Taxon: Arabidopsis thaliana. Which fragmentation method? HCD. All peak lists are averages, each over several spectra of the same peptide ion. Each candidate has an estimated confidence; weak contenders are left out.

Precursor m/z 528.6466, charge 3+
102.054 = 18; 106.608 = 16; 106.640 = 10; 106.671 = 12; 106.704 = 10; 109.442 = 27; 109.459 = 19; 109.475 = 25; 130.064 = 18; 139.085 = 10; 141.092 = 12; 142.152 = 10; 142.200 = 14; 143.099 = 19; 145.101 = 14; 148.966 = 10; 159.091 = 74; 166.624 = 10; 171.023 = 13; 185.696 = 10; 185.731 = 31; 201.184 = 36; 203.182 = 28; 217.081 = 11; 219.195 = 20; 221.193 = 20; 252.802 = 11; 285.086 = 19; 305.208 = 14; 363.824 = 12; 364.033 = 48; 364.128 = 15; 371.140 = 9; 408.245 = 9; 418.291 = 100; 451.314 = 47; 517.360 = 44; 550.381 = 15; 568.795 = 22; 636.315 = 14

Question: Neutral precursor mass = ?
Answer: From (m/z − 1.00728) × 3 we get 1582.918 Da.

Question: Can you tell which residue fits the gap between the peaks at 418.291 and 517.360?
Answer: Between the peaks lies a gap of 99.069, matching valine (V), for which the residue mass is 99.068.

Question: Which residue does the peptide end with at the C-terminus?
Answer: K, lysine.

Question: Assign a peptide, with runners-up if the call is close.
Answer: {"[+304.2054]-IVWDSEVK[+304.2054]": 0.99}

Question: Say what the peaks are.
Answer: b1 418.291; immonium W 159.091; y1 451.314; b2 517.360; immonium E 102.054; y2 550.381; intact tag 305.208

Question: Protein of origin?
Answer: ATP synthase epsilon chain, chloroplastic (atpE, P09468), residues 13 to 20.

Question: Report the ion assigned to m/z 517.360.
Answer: The peak at m/z 517.360 is the ion b2, which here means the first 2 residues (IV), charge 1+.

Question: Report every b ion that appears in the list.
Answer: b1 and b2.